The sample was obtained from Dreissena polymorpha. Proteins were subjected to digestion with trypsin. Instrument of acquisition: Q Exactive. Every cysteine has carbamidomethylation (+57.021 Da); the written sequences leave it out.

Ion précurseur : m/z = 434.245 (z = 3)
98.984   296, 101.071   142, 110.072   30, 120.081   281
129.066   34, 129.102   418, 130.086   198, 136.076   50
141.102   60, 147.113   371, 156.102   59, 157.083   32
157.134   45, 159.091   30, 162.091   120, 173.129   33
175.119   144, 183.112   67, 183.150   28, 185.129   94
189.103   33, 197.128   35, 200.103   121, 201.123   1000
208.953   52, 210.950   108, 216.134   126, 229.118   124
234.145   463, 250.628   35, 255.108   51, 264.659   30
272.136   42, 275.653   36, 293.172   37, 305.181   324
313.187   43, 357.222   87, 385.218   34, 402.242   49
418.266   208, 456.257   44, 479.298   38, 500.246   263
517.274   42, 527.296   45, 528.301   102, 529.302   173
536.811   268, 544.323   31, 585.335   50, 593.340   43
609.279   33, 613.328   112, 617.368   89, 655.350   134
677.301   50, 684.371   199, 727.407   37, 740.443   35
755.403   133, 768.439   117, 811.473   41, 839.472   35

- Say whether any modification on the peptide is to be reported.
  None to report.

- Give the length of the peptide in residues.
  Its length is 12 residues.

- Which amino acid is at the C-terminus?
  K = lysine.

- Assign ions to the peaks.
  y1 147.113, y2 234.145, y3 305.181, y4 418.266, y6 617.368, y9^2+ 479.298, y10^2+ 536.811, y11^2+ 593.340, b2 229.118, b4 500.246, b4^2+ 250.628, b5 613.328, b6 684.371, b7 755.403, y1-H2O 129.102, y1-NH3 130.086, y2-H2O 216.134, y5-NH3 529.302, y5-H2O^2+ 264.659, y10-NH3^2+ 528.301, a2 201.123, a5 585.335, a7 727.407, int. IA-CO 157.134, int. IA 185.129, int. AQ 200.103, int. DR 272.136, int. AQI 313.187, int. LDR 385.218, int. DRIA 456.257, Imm-Q 101.071

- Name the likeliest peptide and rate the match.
  DLDRIAAQIASK
ID confidence: 99%

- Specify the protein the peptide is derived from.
  Small ribosomal subunit protein eS19 (DPMN_076934, A0A9D3YP01), residues 311 to 322.

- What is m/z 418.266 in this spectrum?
  m/z 418.266 is identified as y4, representing the last 4 residues (IASK), charge 1+.

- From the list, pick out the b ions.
  b2, b4, b5, b6 and b7.